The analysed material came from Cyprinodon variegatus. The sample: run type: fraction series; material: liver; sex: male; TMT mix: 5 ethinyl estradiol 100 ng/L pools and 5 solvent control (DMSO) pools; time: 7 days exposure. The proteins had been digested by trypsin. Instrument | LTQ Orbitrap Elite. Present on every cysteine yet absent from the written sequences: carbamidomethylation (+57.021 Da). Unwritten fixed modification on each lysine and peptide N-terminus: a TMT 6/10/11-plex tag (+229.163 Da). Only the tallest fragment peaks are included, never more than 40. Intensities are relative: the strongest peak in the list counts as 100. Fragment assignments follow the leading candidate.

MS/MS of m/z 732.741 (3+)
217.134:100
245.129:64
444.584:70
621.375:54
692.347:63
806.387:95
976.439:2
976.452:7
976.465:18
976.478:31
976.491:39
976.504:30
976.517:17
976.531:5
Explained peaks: 217.134 int(PF-CO); 245.129 int(PF); 621.375 y4; 692.347 b4; 806.387 b5; 976.491 b7
Candidate sequences:
- EFADNLGIPFLESSAK - high, 90%
Elemental formula: C95[13C]8H160N20[15N]2O30; Calculated mass: 2195.1880 Da; Intensity explained: 70%; Cleavages seen: 4 of 15; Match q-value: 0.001; Taxon: Cyprinodon variegatus; Measured neutral mass: 2195.201 Da; Residues the ladder does not order: E1-D4, L6-G7, I8-E12, S13-K16